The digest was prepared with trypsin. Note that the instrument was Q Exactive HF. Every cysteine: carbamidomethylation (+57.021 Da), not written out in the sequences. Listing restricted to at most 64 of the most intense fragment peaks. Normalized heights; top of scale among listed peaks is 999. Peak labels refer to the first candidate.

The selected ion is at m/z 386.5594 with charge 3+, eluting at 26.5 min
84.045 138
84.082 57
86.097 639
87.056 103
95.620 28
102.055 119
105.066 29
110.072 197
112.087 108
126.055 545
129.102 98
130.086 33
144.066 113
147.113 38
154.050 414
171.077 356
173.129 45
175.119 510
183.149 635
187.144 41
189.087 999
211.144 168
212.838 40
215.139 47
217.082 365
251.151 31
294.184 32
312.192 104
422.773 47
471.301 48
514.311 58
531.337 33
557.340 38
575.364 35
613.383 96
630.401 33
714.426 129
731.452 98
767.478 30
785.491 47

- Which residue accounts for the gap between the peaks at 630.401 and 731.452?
  Subtraction gives 101.051, which matches the residue mass of threonine (T) (101.048).

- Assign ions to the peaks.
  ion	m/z
imm. E-H2O	84.05
imm. L/I	86.10
imm. E	102.06
imm. R-NH3	112.09
y1	175.12
internal-PL-CO	183.15
internal-LT-CO	187.14
a2	189.09
internal-PL	211.14
internal-LT	215.14
b2	217.08
internal-PLT-H2O	294.18
internal-PLT	312.19
y7^2	422.77
y8^2	471.30
y4-NH3	514.31
y4	531.34
y5-NH3	613.38
y5	630.40
y6-NH3	714.43
y6	731.45

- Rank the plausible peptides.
  * SEPLTVSIRR | 0.99